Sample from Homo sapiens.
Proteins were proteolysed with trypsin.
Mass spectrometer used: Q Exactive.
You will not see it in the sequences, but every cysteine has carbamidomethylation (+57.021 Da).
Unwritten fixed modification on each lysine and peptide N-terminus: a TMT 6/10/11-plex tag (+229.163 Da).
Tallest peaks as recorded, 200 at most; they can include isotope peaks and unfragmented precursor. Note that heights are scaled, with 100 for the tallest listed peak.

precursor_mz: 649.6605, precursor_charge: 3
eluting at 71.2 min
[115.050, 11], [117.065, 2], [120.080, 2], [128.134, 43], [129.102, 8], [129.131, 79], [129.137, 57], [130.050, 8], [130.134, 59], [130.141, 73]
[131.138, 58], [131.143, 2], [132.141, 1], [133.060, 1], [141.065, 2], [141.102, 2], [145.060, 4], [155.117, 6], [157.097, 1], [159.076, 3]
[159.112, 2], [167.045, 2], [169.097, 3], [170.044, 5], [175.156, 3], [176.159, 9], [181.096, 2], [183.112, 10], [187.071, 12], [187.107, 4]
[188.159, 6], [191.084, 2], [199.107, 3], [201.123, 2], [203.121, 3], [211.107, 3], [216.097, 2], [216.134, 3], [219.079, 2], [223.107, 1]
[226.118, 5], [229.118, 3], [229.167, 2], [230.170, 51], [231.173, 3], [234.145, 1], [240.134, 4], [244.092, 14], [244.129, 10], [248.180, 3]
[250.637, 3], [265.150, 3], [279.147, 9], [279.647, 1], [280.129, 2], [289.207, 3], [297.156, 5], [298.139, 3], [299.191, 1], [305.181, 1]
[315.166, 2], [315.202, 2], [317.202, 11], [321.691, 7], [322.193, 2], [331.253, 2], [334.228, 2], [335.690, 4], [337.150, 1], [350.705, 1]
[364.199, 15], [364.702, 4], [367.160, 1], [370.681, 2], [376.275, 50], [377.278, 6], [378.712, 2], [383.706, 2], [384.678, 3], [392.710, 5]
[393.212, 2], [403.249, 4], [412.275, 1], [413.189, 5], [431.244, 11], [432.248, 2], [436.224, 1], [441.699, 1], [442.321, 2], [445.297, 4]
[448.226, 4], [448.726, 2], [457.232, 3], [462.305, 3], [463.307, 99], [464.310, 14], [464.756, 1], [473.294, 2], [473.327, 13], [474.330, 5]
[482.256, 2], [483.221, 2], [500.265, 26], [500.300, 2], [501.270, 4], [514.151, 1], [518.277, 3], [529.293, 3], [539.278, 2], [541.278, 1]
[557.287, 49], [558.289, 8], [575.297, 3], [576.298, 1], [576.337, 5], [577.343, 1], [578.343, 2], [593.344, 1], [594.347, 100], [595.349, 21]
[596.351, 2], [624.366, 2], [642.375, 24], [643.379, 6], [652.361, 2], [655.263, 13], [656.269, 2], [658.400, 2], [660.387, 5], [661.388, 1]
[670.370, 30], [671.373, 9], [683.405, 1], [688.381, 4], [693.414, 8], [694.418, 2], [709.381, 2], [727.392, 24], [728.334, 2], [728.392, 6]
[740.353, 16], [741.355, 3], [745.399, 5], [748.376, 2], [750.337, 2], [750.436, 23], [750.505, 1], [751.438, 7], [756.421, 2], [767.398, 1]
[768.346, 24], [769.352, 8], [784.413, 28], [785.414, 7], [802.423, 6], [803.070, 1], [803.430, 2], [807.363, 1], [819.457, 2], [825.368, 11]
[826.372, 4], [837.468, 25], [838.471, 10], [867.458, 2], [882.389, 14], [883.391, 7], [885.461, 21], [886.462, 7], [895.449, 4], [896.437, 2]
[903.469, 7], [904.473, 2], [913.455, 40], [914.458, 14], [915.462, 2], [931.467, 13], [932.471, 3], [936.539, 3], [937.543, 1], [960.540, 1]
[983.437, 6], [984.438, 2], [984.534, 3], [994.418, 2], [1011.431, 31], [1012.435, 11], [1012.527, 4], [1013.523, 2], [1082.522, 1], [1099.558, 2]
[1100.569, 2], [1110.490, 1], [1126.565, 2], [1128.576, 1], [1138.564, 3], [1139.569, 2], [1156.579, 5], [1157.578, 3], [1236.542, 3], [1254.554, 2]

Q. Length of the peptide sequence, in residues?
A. It has 15 residues.

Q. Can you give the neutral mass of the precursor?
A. Evaluating 3 × (m/z − 1.00728) gives 1945.960 Da.

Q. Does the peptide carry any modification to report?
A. Yes. On the peptide: phosphorylation on S3.

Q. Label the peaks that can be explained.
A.
ion	m/z
int. GG	115.05
int. SG-CO	117.07
reporter ion	128.13
int. GV-CO	129.10
reporter ion	129.13
reporter ion	129.14
reporter ion	130.13
reporter ion	130.14
reporter ion	131.14
reporter ion	131.14
reporter ion 13C	132.14
int. SG	145.06
int. GV	157.10
int. GE-CO	159.08
int. VS-CO	159.11
int. VS-H2O	169.10
int. GE	187.07
int. VS	187.11
int. MS-CO	191.08
int. EV-CO	201.12
int. EV-H2O	211.11
int. MS	219.08
int. VSG-H2O	226.12
int. EV	229.12
tag ion	230.17
tag ion 13C	231.17
int. GGE	244.09
int. VSG	244.13
a1	289.21
b1	317.20
y1	376.28
y1 13C	377.28
a2	403.25
b2	431.24
b2 13C	432.25
y2-H2O	445.30
y2	463.31
y2 13C	464.31
b3-H3PO4	500.27
b3-H3PO4 13C	501.27
b4-H3PO4	557.29
b4-H3PO4 13C	558.29
y3-H2O	576.34
y3-H2O 13C	577.34
y3	594.35
y3 13C	595.35
y3 13C2	596.35
b4	655.26
b4 13C	656.27
b5-H3PO4	670.37
b5-H3PO4 13C	671.37
y4	693.41
y4 13C	694.42
b6-H3PO4	727.39
b6-H3PO4 13C	728.39
a5	740.35
a5 13C	741.36
b5-H2O	750.34
y5	750.44
y5 13C	751.44
b5	768.35
b5 13C	769.35
b7-H3PO4	784.41
b7-H3PO4 13C	785.41
b6-H2O	807.36
y6-H2O	819.46
b6	825.37
b6 13C	826.37
y6	837.47
y6 13C	838.47
b7	882.39
b7 13C	883.39
b8-H3PO4	913.46
b8-H3PO4 13C	914.46
b8-H3PO4 13C2	915.46
y7	936.54
y7 13C	937.54
a8	983.44
a8 13C	984.44
b8	1011.43
b8 13C	1012.44
b9-H3PO4	1012.53
b9-H3PO4 13C	1013.52
b10-H3PO4	1099.56
b10-H3PO4 13C	1100.57
b11-H3PO4	1156.58
b11-H3PO4 13C	1157.58
b11-H2O	1236.54
b11	1254.55

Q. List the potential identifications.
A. SNS[+79.9663]GLGGEVSGVMSK
Assignment confidence: very strong
Competing matches: nothing close

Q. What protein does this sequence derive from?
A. LIM domain-containing protein 1 (LIMD1, Q9UGP4), residues 314 to 328.

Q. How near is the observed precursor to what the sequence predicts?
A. Error in ppm: +0.6 (calculated m/z 649.6601).